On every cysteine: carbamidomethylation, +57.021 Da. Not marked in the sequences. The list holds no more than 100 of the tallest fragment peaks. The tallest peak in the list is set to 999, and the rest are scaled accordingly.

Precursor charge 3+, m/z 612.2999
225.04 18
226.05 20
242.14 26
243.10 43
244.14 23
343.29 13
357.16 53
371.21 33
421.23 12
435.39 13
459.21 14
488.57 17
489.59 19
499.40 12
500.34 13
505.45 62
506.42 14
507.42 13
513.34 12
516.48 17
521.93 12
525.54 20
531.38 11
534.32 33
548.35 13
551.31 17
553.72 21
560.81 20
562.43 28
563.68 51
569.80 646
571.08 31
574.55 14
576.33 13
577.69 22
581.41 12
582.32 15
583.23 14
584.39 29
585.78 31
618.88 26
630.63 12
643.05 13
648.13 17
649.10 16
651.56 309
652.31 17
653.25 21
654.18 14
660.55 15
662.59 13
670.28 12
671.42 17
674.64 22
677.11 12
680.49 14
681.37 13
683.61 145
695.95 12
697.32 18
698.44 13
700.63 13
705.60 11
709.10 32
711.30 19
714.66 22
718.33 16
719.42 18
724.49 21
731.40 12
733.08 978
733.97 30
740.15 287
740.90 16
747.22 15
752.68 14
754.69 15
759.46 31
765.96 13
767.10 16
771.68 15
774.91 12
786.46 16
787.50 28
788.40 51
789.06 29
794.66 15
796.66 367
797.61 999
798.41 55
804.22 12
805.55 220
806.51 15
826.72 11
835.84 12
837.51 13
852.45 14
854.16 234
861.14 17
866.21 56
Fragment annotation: {"y6": 759.46, "y8++ +SY": 505.45, "y10++ +YE": 651.56, "y11++ +Y": 733.08, "y12++ +E": 797.61, "y13++ +I": 854.16, "b3 +GAI": 242.14, "b4 +E": 371.21, "b5 +Y": 534.32, "y9++ or y13+++": 569.80}
Top hit: GAIEYYESYVEDLKR, probability 99%
Modified residues: none
Theoretical neutral mass: 1833.8785 Da
Backbone bonds with an ion: 6 of 14
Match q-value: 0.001
Residues whose order the peaks leave open: G1-A2, Y6-E7, S8-Y9, V10-R15

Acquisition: Peptides were produced with trypsin as the protease. Fragments were measured at unit resolution, so match them within 0.5 m/z.